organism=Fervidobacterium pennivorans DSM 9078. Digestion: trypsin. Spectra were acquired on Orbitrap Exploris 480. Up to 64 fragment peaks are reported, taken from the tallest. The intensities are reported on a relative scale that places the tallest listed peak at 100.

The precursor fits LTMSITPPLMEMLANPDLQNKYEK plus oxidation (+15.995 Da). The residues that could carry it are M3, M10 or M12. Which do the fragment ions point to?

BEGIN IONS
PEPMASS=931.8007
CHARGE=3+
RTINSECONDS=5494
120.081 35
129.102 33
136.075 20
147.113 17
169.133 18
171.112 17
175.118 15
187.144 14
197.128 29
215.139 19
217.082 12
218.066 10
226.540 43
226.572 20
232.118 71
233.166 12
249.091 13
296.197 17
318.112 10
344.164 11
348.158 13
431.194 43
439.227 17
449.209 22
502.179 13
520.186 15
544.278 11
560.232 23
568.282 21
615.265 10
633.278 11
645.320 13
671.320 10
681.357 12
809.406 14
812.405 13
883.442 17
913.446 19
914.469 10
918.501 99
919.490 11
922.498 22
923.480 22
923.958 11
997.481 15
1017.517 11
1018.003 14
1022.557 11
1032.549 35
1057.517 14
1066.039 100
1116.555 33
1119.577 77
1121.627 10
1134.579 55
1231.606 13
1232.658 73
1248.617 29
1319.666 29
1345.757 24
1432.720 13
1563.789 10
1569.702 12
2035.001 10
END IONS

With the modification at M3, the peptide reads LTM[+15.9949]SITPPLMEMLANPDLQNKYEK. The fragment evidence, b4 at 449.209, y17^2+ at 1017.517 and y18^2+ at 1066.039, agrees with M3 but not with M10. Fits M3, not M12: b4 at 449.209, y17^2+ at 1017.517 and y18^2+ at 1066.039.

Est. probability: 0.99
Marked peaks: 129.102 [y1-H2O], 136.075 [imm. Y], 147.113 [y1], 187.144 [a2], 197.128 [b2-H2O], 215.139 [b2], 344.164 [b3-H2O], 348.158 [internal M[+15.9949]SI], 431.194 [b4-H2O], 439.227 [y3], 449.209 [b4], 544.278 [b5-H2O], 568.282 [internal PPLME], 645.320 [b6-H2O], 681.357 [y5], 809.406 [y6], 922.498 [y7], 1017.517 [y17^2+], 1057.517 [y18-NH3^2+], 1066.039 [y18^2+], 1116.555 [y19^2+], 1134.579 [y9], 1231.606 [y10-NH3], 1248.617 [y10], 1319.666 [y11], 1432.720 [y12], 1563.789 [y13]